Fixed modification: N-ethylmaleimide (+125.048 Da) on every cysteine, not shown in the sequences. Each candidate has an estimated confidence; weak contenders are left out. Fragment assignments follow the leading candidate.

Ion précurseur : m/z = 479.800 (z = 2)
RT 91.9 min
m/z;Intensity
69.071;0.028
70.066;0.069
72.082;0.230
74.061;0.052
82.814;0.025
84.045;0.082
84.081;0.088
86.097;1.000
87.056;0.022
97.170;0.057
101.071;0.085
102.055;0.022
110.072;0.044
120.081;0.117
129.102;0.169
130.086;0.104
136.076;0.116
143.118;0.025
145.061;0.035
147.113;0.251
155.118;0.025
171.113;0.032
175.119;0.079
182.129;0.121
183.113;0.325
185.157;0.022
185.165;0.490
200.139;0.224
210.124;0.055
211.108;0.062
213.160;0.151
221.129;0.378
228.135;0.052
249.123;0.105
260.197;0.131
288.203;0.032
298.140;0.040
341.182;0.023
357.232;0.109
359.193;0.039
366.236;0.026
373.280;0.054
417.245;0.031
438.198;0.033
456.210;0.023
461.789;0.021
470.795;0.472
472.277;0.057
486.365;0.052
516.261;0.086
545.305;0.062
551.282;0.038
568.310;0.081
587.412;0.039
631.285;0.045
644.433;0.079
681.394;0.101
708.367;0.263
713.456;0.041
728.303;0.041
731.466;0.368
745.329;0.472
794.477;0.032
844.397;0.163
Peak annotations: immonium V = 72.08, immonium T = 74.06, immonium Q-NH3 = 84.05, immonium K-NH3 = 84.08, immonium L/I = 86.10, a1 = 101.07, y1-H2O = 129.10, y1-NH3 = 130.09, int. SG = 145.06, y1 = 147.11, a2 = 200.14, b2-H2O = 210.12, b2-NH3 = 211.11, b2 = 228.14, y2 = 260.20, b3-NH3 = 298.14, y7-H2O 2+ = 357.23, int. SGTL = 359.19, y7 2+ = 366.24, y3 = 373.28, b5-NH3 = 456.21, parent-H2O 2+ = 470.80, y4 = 486.37, b6-H2O = 568.31, y5 = 587.41, y6 = 644.43, b7-H2O = 681.39, y7-H2O = 713.46, y7 = 731.47, b8-H2O = 794.48
Sequences that fit:
- QVSGTLIIK	near certain
PTMs: none; Formula: C43H79N11O13; Theoretical neutral mass: 957.5859 Da; Matched intensity: 54%; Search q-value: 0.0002; Precursor neutral mass: 957.585 Da
Another precursor seems to contribute: IVNDLCR (2+, m/z 479.24): y1 = 175.12, b2 = 213.16, y3 = 516.26, y4 = 631.29, y5 = 745.33, y6 = 844.40

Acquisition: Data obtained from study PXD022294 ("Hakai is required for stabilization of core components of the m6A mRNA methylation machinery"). The sample was sourced from Drosophila melanogaster. Experimental condition: strain: S2R+; material: cells; genotype: control knockdown (lacZ dsRNA). The proteins underwent trypsin digestion. MS instrument: Q Exactive Plus | fragmentation: HCD.